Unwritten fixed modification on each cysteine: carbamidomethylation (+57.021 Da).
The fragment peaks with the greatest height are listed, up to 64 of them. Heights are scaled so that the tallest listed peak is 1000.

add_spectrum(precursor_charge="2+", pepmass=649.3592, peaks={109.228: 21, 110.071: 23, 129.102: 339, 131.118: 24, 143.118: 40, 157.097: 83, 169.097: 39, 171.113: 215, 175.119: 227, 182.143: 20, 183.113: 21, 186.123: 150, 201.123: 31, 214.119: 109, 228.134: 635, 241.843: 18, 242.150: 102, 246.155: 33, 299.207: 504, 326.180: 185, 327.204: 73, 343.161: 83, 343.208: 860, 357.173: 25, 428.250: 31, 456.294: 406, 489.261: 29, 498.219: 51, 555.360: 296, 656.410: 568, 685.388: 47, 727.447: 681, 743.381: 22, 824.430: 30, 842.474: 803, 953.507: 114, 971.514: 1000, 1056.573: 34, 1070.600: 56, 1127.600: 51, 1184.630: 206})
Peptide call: LGGVEDATVIPAR
Confidence: 99%
Runners-up: none in contention
Modified residues: none; Molecular formula: C56H96N16O19; Calculated mass: 1296.7038 Da; Mass error: +0.1 ppm; Bonds covered: 12 of 12; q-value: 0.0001; Neutral mass: 1296.704 Da; Order not shown by the fragments: none
Peak assignments:
- int. GV-CO, 129.102
- a2, 143.118
- int. GV, 157.097
- int. PA, 169.097
- b2, 171.113
- y1, 175.119
- int. TV-H2O, 183.113
- int. TV, 201.123
- int. GGV, 214.119
- b3, 228.134
- y2, 246.155
- a4, 299.207
- y3-NH3, 326.180
- b4, 327.204
- int. GGVE, 343.161
- y3, 343.208
- y4, 456.294
- y5, 555.360
- y6, 656.410
- y7, 727.447
- y8, 842.474
- y9-H2O, 953.507
- y9, 971.514
- y11, 1127.600
- y12, 1184.630

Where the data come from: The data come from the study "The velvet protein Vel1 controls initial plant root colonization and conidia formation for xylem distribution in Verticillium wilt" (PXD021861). Source species: Verticillium dahliae JR2. Sample conditions: strain: JR2; material: mycelium; medium: potato dextrose medium; time: 72 h growth; extract: GFP-Trap affinity pull-down. Proteins were subjected to digestion with trypsin. Acquisition instrument: Q Exactive HF. These are deconvoluted peaks, so an ion of higher charge, the precursor included, can appear at its 1+ m/z.